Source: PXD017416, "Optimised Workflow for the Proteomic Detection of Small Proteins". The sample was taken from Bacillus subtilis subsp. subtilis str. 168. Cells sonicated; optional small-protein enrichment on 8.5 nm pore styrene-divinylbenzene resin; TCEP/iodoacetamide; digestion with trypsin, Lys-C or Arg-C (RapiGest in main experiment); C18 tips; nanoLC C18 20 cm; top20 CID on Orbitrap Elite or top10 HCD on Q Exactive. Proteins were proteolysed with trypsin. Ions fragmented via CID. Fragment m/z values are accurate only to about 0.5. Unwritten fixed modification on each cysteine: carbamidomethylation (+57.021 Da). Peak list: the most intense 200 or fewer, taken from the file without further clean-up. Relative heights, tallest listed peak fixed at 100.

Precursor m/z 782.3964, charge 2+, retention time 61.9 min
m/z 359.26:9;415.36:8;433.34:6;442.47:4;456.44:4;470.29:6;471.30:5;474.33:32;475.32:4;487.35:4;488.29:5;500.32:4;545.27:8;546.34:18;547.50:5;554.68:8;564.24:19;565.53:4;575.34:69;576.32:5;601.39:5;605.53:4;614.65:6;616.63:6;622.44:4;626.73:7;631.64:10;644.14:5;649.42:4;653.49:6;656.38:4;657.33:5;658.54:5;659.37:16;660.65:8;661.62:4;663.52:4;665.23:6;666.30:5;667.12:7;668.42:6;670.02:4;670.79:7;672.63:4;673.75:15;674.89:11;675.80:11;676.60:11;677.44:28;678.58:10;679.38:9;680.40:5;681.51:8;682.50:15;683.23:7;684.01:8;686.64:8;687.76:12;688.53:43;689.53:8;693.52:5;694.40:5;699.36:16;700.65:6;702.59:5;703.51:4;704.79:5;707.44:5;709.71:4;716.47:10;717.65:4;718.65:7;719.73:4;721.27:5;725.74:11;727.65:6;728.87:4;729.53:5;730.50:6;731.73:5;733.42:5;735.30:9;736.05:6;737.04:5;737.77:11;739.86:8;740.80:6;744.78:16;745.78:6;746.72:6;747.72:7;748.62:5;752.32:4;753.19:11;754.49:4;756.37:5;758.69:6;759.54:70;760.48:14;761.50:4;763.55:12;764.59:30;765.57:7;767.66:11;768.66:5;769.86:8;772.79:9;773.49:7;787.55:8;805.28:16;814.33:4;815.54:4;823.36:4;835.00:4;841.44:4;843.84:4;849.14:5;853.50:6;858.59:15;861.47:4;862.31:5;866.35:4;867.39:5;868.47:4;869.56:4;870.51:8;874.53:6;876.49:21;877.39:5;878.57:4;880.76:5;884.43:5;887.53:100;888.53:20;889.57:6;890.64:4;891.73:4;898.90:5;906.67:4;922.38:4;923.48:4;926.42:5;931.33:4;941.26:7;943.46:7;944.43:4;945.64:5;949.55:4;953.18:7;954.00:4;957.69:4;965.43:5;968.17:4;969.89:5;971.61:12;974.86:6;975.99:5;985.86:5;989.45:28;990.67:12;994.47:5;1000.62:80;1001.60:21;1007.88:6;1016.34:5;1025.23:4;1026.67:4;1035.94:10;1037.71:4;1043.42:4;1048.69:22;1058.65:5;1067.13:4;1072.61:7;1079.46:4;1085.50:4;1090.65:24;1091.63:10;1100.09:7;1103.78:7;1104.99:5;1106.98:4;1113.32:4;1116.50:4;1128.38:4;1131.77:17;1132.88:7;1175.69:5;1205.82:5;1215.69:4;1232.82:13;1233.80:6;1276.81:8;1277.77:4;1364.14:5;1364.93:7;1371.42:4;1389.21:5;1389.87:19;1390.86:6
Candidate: AQ[+0.9840]MTMIQAITDALR (prob. 95%)
Mods: deamidation on Q2
Calculated mass: 1562.7796 Da
Bonds covered: 11 of 13
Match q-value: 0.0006
Protein: Pyruvate dehydrogenase E1 component subunit beta (pdhB, P21882)
Position in protein: 2-15
Annotation: 359.26 [y3] | 433.34 [b4] | 474.33 [y4] | 475.32 [y4 13C] | 546.34 [b5-H2O] | 547.50 [b5-H2O 13C] | 564.24 [b5] | 575.34 [y5] | 576.32 [y5 13C] | 649.42 [a6] | 659.37 [b6-H2O] | 677.44 [b6] | 678.58 [b6 13C] | 682.50 [y12++] | 688.53 [y6] | 689.53 [y6 13C] | 759.54 [y7] | 760.48 [y7 13C] | 869.56 [y8-H2O] | 876.49 [b8] | 877.39 [b8 13C] | 887.53 [y8] | 888.53 [y8 13C] | 971.61 [b9-H2O] | 989.45 [b9] | 1000.62 [y9] | 1001.60 [y9 13C] | 1072.61 [b10-H2O] | 1090.65 [b10] | 1091.63 [b10 13C] | 1131.77 [y10] | 1132.88 [y10 13C] | 1232.82 [y11] | 1233.80 [y11 13C] | 1389.87 [b13] | 1390.86 [b13 13C]